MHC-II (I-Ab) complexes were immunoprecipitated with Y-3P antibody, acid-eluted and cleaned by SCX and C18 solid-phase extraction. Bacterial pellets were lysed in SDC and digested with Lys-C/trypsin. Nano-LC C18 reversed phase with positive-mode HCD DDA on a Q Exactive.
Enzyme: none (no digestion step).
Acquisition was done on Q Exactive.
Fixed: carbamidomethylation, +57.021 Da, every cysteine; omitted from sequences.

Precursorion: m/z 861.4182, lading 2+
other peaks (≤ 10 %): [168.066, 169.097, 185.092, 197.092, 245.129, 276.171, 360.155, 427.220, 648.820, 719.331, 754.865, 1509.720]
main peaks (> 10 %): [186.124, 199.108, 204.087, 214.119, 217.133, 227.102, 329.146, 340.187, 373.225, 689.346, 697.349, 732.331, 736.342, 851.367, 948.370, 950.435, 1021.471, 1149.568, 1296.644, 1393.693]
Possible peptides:
* NVDPFKAVDTNRASMG (confident, 99%)
Modified residues: none | Mass error: +0.9 ppm | Cleavages seen: 8 of 15 | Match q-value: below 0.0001 | From protein: Plexin domain-containing protein 2 (Plxdc2, Q9DC11) | Residues the ladder does not order: N1-V2, T10-G16
Marked peaks:
a2: 186.124
b2-NH3: 197.092
b2: 214.119
internal PF-CO: 217.133
internal PF: 245.129
internal FK: 276.171
b3: 329.146
internal DPF: 360.155
internal PFK: 373.225
y12++: 648.820
y13++: 697.349
y7: 736.342
y14++: 754.865
y8: 851.367
y9: 950.435
y10: 1021.471
y11: 1149.568
y12: 1296.644
y13: 1393.693